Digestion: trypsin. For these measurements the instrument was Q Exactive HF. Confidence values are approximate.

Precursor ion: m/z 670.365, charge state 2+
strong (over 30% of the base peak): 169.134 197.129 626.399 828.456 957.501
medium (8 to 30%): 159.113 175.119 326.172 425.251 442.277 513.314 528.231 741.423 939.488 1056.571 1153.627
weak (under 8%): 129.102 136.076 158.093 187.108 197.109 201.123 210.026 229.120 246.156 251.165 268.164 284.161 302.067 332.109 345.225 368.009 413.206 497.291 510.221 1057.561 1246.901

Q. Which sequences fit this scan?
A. {"SVPVESDIAPVAR": "99%"}

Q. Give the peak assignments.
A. y1-NH3 = 158.093 | a2 = 159.113 | int VP-CO = 169.134 | y1 = 175.119 | b2 = 187.108 | int VP = 197.129 | int VE-CO = 201.123 | int VE = 229.120 | y2 = 246.156 | int APV = 268.164 | b3 = 284.161 | int PVE = 326.172 | int ESD = 332.109 | y3 = 345.225 | int PVES = 413.206 | y4-NH3 = 425.251 | y4 = 442.277 | y5 = 513.314 | int PVESD = 528.231 | y6 = 626.399 | y7 = 741.423 | y8 = 828.456 | y9-H2O = 939.488 | y9 = 957.501 | y10 = 1056.571 | y11 = 1153.627

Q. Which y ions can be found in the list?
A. y1, y2, y3, y4, y5, y6, y7, y8, y9, y10 and y11.